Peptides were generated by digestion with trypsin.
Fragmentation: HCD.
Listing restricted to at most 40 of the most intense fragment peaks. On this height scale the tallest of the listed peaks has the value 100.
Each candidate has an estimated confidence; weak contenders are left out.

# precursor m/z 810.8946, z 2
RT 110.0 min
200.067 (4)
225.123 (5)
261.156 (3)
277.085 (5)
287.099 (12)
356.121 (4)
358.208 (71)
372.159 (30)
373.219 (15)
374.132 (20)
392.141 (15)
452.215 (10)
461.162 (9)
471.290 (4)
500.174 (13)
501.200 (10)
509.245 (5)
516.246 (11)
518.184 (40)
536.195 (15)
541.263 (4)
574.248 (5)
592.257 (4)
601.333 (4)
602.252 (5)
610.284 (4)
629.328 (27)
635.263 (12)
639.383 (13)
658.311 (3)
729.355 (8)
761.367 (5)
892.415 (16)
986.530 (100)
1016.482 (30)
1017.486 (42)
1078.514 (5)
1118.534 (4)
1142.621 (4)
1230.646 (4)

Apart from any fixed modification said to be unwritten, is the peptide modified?
Yes. On the peptide: carbamylation on the N-terminus.

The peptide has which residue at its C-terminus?
K, lysine.

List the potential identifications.
[+43.0058]-SSSSSGVPYSPAIPNK - 99%

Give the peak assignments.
{"261.156": "y2", "358.208": "y3", "471.290": "y4", "639.383": "y6", "986.530": "y9", "1142.621": "y11", "392.141": "b4", "536.195": "b6", "635.263": "b7", "200.067": "b2-H2O", "287.099": "b3-H2O", "374.132": "b4-H2O", "461.162": "b5-H2O", "518.184": "b6-H2O", "516.246": "internal PYSPA", "629.328": "internal PYSPAI"}

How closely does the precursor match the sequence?
Computed m/z 810.8968, giving -2.8 ppm error.

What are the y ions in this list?
y2, y3, y4, y6, y9 and y11.

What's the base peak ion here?
For m/z 986.530, the assignment is y9: the last 9 residues (PYSPAIPNK), charge 1+.

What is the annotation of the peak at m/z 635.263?
Ion: b7. m/z: 635.263. Corresponds to the first 7 residues (SSSSSGV), charge 1+.